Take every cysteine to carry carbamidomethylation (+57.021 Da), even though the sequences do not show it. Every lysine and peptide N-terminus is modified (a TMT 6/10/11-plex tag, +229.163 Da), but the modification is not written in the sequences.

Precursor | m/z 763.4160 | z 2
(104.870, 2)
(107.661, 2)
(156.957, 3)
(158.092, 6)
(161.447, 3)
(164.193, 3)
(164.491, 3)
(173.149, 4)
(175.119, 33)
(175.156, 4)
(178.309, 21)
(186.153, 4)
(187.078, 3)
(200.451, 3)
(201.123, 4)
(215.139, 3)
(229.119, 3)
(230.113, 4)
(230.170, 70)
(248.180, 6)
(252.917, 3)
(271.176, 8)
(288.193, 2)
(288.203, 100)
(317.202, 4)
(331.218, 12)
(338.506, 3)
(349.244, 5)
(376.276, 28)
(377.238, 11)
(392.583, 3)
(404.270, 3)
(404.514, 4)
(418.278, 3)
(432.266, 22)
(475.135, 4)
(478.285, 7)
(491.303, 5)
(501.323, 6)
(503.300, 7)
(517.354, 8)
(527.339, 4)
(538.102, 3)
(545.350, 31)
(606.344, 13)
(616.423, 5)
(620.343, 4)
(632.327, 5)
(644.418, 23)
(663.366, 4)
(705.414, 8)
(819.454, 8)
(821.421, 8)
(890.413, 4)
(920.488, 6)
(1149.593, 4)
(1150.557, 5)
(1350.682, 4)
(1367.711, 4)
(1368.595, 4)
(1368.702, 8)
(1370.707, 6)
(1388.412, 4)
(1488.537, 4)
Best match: FTQVNSEDK - firm
PTMs: only the fixed ones; Molecular formula: C61[13C]8H110N14[15N]2O22; Calculated mass: 1524.8190 Da; Intensity explained: 30%; Bonds covered: 8 of 8
Identified fragments:
230.170: cleaved tag
376.276: y1
606.344: b3
377.238: b1
705.414: b4
821.421: y5
819.454: b5
478.285: b2
920.488: y6
491.303: y2
1150.557: b8
349.244: a1
620.343: y3
1149.593: y8

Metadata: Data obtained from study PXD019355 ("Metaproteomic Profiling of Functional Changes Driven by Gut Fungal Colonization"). The sample analysed here came from Mus musculus. Proteolysis was carried out with trypsin. Instrument and fragmentation method: Orbitrap Fusion Lumos, HCD.